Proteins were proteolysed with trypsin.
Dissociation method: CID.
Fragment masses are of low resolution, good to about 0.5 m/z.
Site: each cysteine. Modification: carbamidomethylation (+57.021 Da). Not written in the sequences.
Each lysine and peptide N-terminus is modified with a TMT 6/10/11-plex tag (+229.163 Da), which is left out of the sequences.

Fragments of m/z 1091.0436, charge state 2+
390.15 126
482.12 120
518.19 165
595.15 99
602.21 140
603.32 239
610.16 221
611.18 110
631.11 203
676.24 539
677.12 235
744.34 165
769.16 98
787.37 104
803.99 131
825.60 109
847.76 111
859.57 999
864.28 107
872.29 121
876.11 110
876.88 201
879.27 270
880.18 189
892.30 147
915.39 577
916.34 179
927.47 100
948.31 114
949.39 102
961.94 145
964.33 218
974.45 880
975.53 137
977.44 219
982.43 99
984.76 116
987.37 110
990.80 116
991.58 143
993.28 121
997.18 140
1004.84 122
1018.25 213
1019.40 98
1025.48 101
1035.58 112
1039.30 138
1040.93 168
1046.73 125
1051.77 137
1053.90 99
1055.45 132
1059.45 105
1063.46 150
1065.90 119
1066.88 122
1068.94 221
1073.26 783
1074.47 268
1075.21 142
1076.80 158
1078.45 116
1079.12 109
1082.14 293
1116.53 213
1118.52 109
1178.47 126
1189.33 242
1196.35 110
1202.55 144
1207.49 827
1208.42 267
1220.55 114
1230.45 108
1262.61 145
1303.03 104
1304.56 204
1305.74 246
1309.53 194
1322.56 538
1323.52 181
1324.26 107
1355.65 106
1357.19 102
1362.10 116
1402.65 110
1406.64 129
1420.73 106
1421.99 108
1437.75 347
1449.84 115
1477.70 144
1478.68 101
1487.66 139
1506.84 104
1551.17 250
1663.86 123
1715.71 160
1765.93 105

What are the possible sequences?
CQLLDDLTTSEMEQLR (secure, 99%)

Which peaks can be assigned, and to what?
390.15	b(1)
518.19	b(2)
603.32	a(3)
631.11	b(3)
676.24	y(5)
677.12	y(5) 13C
744.34	b(4)
787.37	y(6)-H2O
859.57	b(5)
892.30	y(7)
974.45	b(6)
975.53	b(6) 13C
993.28	y(8)
1059.45	a(7)
1082.14	precursor-H2O^2
1207.49	y(10)
1208.42	y(10) 13C
1322.56	y(11)
1323.52	y(11) 13C
1437.75	y(12)
1487.66	b(11)-H2O
1663.86	y(14)
1765.93	b(13)

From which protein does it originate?
Ubiquitin carboxyl-terminal hydrolase 24 (USP24, Q9UPU5), residues 1516 to 1531.

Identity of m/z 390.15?
At m/z 390.15 the ion is b(1), which denotes the first residue (C), charge 1+.